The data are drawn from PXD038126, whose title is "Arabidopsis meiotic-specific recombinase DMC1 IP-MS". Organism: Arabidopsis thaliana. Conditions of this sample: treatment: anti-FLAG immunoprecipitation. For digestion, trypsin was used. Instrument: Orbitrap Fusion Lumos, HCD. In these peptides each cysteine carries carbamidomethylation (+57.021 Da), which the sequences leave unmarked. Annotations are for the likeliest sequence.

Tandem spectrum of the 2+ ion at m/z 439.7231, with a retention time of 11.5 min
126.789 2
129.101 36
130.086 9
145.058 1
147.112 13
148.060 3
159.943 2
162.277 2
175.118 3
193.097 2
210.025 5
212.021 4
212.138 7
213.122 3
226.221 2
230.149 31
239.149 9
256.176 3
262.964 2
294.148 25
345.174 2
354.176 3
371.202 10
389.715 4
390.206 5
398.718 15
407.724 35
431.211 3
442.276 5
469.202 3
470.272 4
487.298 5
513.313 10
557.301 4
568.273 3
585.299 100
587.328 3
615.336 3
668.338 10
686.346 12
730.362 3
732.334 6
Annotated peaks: 147.112 y1 | 294.148 y2 | 256.176 b2 | 371.202 b3 | 470.272 b4 | 585.299 b5 | 732.334 b6 | 129.101 y1-H2O | 130.086 y1-NH3 | 230.149 y2-CH4SO | 345.174 y3-CH4SO | 239.149 b2-NH3 | 354.176 b3-NH3 | 568.273 b5-NH3 | 668.338 b6-CH4SO | 442.276 a4 | 557.301 a5 | 407.724 parent-CH4SO²⁺ | 431.211 parent-NH3²⁺
Best hit: VRDVDM[Oxidation]K
Probability correct: 0.98
Chemical formula: C35H63N11O13S; Error: -1.3 ppm; Intensity explained: 76%; Cleavages seen: 5 of 6; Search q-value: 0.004